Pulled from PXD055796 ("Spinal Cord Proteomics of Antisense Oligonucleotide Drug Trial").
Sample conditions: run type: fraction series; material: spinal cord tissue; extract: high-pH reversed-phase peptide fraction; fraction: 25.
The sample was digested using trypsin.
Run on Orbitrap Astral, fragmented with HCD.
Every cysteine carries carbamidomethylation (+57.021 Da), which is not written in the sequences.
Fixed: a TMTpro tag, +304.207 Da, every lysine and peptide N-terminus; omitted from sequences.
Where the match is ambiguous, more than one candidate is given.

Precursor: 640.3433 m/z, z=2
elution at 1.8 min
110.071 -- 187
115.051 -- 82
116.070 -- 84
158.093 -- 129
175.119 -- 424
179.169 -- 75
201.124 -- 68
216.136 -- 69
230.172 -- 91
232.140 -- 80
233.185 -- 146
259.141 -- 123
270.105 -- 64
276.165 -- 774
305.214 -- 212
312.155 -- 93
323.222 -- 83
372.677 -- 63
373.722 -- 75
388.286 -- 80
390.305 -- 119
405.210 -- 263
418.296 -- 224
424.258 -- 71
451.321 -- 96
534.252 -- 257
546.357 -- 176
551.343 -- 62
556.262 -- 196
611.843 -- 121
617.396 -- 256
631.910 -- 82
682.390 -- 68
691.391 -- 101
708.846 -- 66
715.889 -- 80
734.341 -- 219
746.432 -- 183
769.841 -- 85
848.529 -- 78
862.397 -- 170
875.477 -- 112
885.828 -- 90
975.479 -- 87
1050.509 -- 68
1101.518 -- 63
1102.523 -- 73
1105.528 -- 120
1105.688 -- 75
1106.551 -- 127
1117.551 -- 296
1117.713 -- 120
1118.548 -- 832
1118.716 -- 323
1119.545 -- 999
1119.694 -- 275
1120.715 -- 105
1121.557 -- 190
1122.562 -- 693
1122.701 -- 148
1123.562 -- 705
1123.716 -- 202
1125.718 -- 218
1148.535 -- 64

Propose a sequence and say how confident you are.
LQAEEETR - 99%

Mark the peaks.
158.093	y1-17
175.119	y1
259.141	y2-17
276.165	y2
305.214	cleaved tag
390.305	a1
405.210	y3
418.296	b1
534.252	y4
546.357	b2
617.396	b3
734.341	y6
746.432	b4
862.397	y7
875.477	b5

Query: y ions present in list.
y1, y2, y3, y4, y6 and y7.

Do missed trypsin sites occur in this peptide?
Zero missed sites.

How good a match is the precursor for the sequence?
Error -1.6 ppm vs. calculated m/z 640.3443.

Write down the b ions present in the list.
b1, b2, b3, b4 and b5.